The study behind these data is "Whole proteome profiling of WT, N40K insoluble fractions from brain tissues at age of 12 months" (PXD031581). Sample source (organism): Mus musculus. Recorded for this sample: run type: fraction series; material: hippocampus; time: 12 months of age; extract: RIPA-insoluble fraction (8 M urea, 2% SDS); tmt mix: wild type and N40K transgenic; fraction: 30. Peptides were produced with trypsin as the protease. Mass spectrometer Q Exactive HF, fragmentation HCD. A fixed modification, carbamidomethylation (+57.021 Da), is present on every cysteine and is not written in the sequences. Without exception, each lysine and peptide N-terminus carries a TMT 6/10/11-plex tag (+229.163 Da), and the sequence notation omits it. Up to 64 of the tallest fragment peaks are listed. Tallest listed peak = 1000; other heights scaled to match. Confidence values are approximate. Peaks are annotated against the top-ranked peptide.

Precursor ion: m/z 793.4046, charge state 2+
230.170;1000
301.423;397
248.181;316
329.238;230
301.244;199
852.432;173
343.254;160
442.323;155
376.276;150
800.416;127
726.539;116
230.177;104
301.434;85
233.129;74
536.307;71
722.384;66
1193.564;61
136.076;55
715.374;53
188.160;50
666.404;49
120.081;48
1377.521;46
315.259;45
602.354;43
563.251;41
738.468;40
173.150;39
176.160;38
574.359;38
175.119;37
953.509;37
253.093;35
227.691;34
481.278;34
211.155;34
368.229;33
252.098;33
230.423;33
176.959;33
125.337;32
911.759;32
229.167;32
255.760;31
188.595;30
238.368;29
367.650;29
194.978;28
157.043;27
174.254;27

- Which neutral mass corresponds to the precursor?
  1584.795 Da, calculated as (m/z − 1.00728) × 2.

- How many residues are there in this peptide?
  Residue count: 8.

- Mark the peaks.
  376.276: y1 +K; 536.307: y2 +C; 722.384: y3 +W; 329.238: b1 +V; 442.323: b2 +L; 602.354: b3 +C; 1193.564: y7-64; 800.416: b5-64; 301.244: a1; 574.359: a3; 230.170: tag ion

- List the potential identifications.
  - VLCM[+15.9949]DWCK: 99%